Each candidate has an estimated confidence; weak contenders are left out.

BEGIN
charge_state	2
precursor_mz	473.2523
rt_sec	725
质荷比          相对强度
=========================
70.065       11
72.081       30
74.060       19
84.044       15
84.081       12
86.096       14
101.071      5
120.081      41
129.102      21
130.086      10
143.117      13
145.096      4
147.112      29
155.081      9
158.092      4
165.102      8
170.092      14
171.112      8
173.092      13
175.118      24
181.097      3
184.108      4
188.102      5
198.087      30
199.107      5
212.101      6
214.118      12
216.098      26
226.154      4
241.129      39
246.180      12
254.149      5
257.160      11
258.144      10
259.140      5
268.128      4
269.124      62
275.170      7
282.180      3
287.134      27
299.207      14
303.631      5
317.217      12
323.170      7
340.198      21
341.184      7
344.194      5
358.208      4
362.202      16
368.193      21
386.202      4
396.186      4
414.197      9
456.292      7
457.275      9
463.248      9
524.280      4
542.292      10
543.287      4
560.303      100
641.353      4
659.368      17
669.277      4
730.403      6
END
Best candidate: GGTAVPTSQK, probability 0.99
Mods: none
Chemical formula: C39H68N12O15
Theoretical neutral mass: 944.4927 Da
Precursor mass error: -2.8 ppm
Matched intensity: 67%
From protein: Mitochondrial import inner membrane translocase subunit Tim21 (TIMM21, Q9BVV7)
Position in protein: 91-100
Precursor neutral mass: 944.490 Da
Order not shown by the fragments: G1-T3
Peak labels:
ion	m/z
imm. P	70.065
imm. V	72.081
imm. T	74.060
imm. Q-NH3	84.044
imm. K-NH3	84.081
imm. Q	101.071
y1-H2O	129.102
y1-NH3	130.086
int(AV-CO)	143.117
int(TA-CO)	145.096
y1	147.112
int(TA-H2O)	155.081
int(AV)	171.112
int(TA)	173.092
int(PT-H2O)	181.097
a3	188.102
b3-H2O	198.087
int(PT)	199.107
b3	216.098
y2-H2O	257.160
y2-NH3	258.144
a4	259.140
b4-H2O	269.124
y2	275.170
b4	287.134
y3-H2O	344.194
a5	358.208
y3	362.202
b5-H2O	368.193
b5	386.202
int(PTSQ)	414.197
y4	463.248
y5-H2O	542.292
y5	560.303
y6-H2O	641.353
y6	659.368
y7	730.403

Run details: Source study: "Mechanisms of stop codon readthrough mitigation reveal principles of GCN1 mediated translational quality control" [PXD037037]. Organisms in this study: Caenorhabditis elegans and Homo sapiens. Proteins were subjected to digestion with trypsin. The peptide ions were fragmented by HCD; the mass spectrometer was Q Exactive HF.